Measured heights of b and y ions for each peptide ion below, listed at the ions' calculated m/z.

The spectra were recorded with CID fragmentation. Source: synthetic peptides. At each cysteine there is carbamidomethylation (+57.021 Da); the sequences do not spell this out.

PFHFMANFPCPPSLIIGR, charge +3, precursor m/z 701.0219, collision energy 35
{232.140, 2} = y2
{345.224, 3} = y3
{378.242, 2} = y7^2
{382.187, 1} = b3
{423.192, 4} = b7^2
{426.769, 46} = y8^2
{458.309, 4} = y4
{496.726, 10} = b8^2
{506.784, 3} = y9^2
{529.256, 3} = b4
{545.252, 9} = b9^2
{555.310, 100} = y10^2
{571.393, 5} = y5
{625.268, 45} = b10^2
{628.845, 16} = y11^2
{658.425, 7} = y6
{660.296, 5} = b5
{673.794, 30} = b11^2
{685.866, 4} = y12^2
{721.385, 3} = y13^2
{722.320, 2} = b12^2
{731.333, 5} = b6
{755.477, 13} = y7
{765.836, 2} = b13^2
{786.905, 4} = y14^2
{822.379, 2} = b14^2
{845.376, 9} = b7
{852.530, 73} = y8
{860.439, 1} = y15^2
{878.921, 4} = b15^2
{928.969, 4} = y16^2
{935.463, 6} = b16^2
{963.973, 2} = b17^2
{992.445, 47} = b8
{1002.503, 1} = y17^2
{1012.561, 10} = y9
{1109.614, 18} = y10
{1249.528, 15} = b10

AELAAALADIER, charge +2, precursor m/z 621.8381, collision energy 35
{201.087, 4} = b2
{304.162, 8} = y2
{314.171, 12} = b3
{358.701, 1} = y6^2
{385.208, 12} = b4
{417.246, 9} = y3
{429.738, 2} = y8^2
{456.245, 18} = b5
{465.256, 2} = y9^2
{521.798, 15} = y10^2
{527.282, 33} = b6
{532.273, 91} = y4
{586.320, 5} = y11^2
{603.310, 100} = y5
{640.366, 41} = b7
{711.404, 45} = b8
{716.394, 56} = y6
{787.431, 54} = y7
{826.430, 12} = b9
{858.468, 42} = y8
{929.505, 16} = y9
{939.515, 10} = b10
{1042.589, 8} = y10
{1068.557, 7} = b11

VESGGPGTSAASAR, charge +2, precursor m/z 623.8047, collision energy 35
{229.118, 16} = b2
{246.156, 3} = y2
{316.150, 8} = b3
{333.188, 15} = y3
{373.172, 3} = b4
{404.225, 14} = y4
{409.212, 12} = y9^2
{430.193, 10} = b5
{437.723, 11} = y10^2
{466.233, 2} = y11^2
{475.262, 14} = y5
{509.749, 100} = y12^2
{527.246, 1} = b6
{562.294, 35} = y6
{574.271, 15} = y13^2
{584.267, 3} = b7
{663.342, 10} = y7
{685.315, 8} = b8
{720.363, 6} = y8
{772.347, 2} = b9
{817.416, 66} = y9
{843.384, 2} = b10
{874.438, 24} = y10
{914.421, 6} = b11
{931.459, 23} = y11
{1001.453, 3} = b12
{1018.491, 49} = y12
{1072.491, 2} = b13

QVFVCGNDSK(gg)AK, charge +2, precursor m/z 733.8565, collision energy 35
{218.150, 3} = y2
{228.134, 7} = b2
{375.203, 17} = b3
{417.209, 2} = y7^2
{460.288, 5} = y3
{474.271, 14} = b4
{497.225, 25} = y8^2
{547.320, 58} = y4
{620.293, 64} = y10^2
{625.285, 1} = b10^2
{634.302, 12} = b5
{660.804, 5} = b11^2
{662.347, 14} = y5
{669.827, 20} = y11^2
{691.323, 5} = b6
{776.390, 12} = y6
{805.366, 3} = b7
{833.411, 64} = y7
{920.393, 11} = b8
{993.442, 100} = y8
{1007.425, 2} = b9
{1092.510, 29} = y9
{1239.579, 32} = y10
{1249.563, 4} = b10
{1320.600, 6} = b11
{1338.647, 1} = y11